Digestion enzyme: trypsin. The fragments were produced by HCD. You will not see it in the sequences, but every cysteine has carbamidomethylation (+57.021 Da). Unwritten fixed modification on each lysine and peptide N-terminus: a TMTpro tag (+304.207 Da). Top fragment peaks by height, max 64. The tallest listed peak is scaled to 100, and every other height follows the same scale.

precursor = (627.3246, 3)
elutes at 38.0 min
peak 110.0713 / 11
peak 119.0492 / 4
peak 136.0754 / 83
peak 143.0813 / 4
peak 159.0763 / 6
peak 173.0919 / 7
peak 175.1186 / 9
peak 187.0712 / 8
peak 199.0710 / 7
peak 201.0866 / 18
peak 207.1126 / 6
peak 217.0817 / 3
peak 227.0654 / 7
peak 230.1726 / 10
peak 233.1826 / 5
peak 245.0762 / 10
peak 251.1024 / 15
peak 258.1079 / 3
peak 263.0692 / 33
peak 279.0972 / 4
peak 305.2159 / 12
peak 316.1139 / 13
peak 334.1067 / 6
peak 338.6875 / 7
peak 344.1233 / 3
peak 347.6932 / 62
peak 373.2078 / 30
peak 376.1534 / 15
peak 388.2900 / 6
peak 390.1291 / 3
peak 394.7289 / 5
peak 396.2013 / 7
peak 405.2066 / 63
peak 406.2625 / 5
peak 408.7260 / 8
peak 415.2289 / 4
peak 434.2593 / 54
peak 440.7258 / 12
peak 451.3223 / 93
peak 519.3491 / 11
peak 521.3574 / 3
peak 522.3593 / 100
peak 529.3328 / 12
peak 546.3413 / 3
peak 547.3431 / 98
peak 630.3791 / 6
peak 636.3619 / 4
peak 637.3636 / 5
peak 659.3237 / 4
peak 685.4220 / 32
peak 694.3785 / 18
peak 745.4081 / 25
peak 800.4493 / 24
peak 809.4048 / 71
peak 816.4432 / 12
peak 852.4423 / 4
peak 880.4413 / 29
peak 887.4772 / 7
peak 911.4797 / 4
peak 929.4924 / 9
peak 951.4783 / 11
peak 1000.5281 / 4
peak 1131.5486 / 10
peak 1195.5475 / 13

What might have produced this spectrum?
EIM[+15.9949]DAAEDYAK 99%

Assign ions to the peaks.
522.3593	y2
547.3431	b2
451.3223	y1
136.0754	imm Y
809.4048	b4
434.2593	b1
263.0692	internal M[+15.9949]D
685.4220	y3
880.4413	b5
745.4081	b4-CH4SO
800.4493	y4
201.0866	internal AE
694.3785	b3
251.1024	internal DY-CO
376.1534	internal IM[+15.9949]D
316.1139	internal AED
1195.5475	b8
529.3328	b2-H2O
305.2159	tag ion
816.4432	b5-CH4SO
951.4783	b6
519.3491	a2
1131.5486	b8-CH4SO
245.0762	internal ED
929.4924	y5
187.0712	internal DA
173.0919	internal AE-CO
227.0654	internal ED-H2O
887.4772	b6-CH4SO
396.2013	y8^3
630.3791	b3-CH4SO
334.1067	internal M[+15.9949]DA
159.0763	internal DA-CO
406.2625	a1
852.4423	a5
911.4797	y5-H2O
143.0813	internal AA
279.0972	internal DY
1000.5281	y6
258.1079	internal DAA
217.0817	internal ED-CO